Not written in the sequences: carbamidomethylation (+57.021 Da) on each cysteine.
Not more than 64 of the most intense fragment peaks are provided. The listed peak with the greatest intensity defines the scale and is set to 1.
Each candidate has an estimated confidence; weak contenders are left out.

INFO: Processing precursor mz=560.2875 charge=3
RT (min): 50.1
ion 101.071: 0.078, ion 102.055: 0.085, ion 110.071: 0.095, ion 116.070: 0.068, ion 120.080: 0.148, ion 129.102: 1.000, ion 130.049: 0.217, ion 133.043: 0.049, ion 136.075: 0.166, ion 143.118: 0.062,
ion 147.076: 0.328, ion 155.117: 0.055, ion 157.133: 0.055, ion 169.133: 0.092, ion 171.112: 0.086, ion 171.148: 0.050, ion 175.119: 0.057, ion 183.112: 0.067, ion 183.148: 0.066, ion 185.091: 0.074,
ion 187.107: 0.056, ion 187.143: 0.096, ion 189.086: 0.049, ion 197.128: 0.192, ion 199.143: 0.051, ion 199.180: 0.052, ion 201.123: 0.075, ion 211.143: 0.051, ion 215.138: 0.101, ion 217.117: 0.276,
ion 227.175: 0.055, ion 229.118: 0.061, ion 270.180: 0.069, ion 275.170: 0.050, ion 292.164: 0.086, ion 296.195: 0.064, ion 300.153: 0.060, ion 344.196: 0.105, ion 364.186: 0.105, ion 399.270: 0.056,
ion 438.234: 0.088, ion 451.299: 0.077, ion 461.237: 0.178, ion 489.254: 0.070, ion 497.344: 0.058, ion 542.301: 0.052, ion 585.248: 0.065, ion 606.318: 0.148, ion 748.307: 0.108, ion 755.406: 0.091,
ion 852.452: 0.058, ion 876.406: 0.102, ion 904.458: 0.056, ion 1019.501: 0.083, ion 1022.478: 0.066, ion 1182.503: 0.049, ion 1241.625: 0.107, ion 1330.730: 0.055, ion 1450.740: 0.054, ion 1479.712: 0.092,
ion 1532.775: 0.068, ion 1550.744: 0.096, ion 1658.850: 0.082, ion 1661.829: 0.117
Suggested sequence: KAVVVCPKDEDYKQ
Reliability: 99%
Modifications: only the fixed ones
Formula: C73H119N19O24S
Calculated monoisotopic mass: 1677.8396 Da
Mass error: +0.6 ppm
Backbone bonds with an ion: 7 of 13
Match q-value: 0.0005
Protein match: Heterogeneous nuclear ribonucleoprotein U (Hnrnpu, Q8VEK3)
Protein positions: 578-591
Protein's organism: Mus musculus
Identified fragments: y1 at 147.076, y1-NH3 at 130.049, imm Y at 136.075, b11 at 1241.625, y13 at 1550.744, y12 at 1479.712, y3 at 438.234, imm E at 102.055, imm Q at 101.071, int AVV at 270.180, b13 at 1532.775, b2-NH3 at 183.112, y8 at 1022.478, int PKDED at 585.248, b5 at 497.344, y2 at 275.170, y9 at 1182.503, imm C(cam) at 133.043

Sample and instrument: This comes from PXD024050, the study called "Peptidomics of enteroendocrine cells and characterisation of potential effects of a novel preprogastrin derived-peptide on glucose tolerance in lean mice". The analysed material came from Mus musculus. Peptidomics of mouse enteroendocrine cells (FACS-purified NeuroD1/YFP-positive cells), gastrointestinal tissue and primary intestinal culture supernatants to identify novel gut-derived peptides. Designs include regional comparison along the gut, basal versus forskolin/IBMX/glucose-stimulated secretion, and lean versus high fat diet-fed mice. Selected candidate peptides were then tested in vivo for effects on glucose tolerance. Measurement was carried out with no protease digestion. MS/MS acquired on Q Exactive.